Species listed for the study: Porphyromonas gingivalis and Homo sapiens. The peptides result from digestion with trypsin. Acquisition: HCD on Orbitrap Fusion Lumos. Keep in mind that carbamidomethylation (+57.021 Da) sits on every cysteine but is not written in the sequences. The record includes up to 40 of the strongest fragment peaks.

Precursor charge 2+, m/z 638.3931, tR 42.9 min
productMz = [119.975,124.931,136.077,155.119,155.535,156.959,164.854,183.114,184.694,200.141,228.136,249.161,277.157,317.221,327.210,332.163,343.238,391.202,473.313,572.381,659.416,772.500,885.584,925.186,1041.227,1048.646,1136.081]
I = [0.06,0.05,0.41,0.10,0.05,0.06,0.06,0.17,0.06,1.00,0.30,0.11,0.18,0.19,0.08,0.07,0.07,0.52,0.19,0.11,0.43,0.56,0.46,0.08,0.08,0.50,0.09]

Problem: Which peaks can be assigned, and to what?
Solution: 200.141 a2; 772.500 y7; 391.202 b3; 1048.646 y9; 885.584 y8; 659.416 y6; 136.077 Imm-Y; 228.136 b2; 317.221 y3; 473.313 y4; 277.157 internal LY; 572.381 y5; 249.161 internal LY-CO

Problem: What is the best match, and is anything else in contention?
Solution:
  NLYIISVK(fo)GIK - fairly high

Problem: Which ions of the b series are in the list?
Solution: b2 and b3.

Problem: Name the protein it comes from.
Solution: Large ribosomal subunit protein uL14 (RPL23, P62829, Homo sapiens), residues 36 to 46.

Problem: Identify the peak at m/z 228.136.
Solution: m/z 228.136 is due to b2, that is, the first 2 residues (NL), charge 1+.